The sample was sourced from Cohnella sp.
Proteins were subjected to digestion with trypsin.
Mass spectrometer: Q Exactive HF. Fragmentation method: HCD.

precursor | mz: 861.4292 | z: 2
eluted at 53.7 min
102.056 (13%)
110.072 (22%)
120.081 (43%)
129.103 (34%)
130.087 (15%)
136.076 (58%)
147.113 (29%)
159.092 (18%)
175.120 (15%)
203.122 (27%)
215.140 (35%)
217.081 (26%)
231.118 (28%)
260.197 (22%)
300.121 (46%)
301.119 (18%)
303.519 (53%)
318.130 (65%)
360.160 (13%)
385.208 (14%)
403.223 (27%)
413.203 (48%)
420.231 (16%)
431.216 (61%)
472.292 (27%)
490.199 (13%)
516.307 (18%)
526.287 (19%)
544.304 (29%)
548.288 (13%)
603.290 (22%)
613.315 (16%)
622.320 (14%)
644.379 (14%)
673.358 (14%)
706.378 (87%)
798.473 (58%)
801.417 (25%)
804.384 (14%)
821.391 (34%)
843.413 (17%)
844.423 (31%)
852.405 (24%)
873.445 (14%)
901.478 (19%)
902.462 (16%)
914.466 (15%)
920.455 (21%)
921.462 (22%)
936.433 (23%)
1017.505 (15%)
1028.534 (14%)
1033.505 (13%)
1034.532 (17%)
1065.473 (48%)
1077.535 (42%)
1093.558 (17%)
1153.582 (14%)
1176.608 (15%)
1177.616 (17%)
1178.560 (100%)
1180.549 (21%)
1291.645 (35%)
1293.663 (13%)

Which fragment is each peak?
- 102.056: immonium E
- 129.103: y1-H2O
- 130.087: y1-NH3
- 136.076: immonium Y
- 147.113: y1
- 215.140: internal TL
- 217.081: b2
- 260.197: y2
- 300.121: b3-H2O
- 318.130: b3
- 403.223: a4
- 413.203: b4-H2O
- 431.216: b4
- 516.307: a5
- 526.287: b5-H2O
- 544.304: b5
- 706.378: y6
- 804.384: y7-NH3
- 936.433: y8
- 1065.473: y9
- 1178.560: y10
- 1291.645: y11

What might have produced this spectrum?
TDTLILEDDPYGELK (99%)